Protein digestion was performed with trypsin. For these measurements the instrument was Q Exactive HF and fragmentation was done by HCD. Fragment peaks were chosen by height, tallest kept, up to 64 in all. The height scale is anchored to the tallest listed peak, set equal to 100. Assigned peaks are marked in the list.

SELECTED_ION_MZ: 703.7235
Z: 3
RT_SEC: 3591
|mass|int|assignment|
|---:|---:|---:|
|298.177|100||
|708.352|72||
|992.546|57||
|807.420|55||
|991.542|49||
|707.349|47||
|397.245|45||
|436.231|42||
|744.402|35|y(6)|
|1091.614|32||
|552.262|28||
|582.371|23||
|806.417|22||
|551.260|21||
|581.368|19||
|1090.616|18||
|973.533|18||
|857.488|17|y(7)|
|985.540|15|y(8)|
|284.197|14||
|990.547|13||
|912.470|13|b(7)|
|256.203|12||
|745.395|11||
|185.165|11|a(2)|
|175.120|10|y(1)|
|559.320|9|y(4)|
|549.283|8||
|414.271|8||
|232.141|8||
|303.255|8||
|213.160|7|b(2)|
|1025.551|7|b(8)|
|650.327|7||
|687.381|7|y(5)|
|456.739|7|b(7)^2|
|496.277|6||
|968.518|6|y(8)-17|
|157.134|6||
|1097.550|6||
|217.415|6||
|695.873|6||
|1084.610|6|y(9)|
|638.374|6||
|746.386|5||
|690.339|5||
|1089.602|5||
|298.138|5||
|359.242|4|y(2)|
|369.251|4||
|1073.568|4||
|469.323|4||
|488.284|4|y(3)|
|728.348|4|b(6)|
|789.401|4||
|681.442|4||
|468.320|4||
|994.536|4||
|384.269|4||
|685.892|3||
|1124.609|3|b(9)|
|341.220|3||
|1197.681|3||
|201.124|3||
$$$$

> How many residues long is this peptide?
17 amino acid residues.

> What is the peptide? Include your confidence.
VLEEEQK[Propionyl]LVQLGQAEK[Propionyl]R
Conf.: highly likely, 90%
Other possibilities: none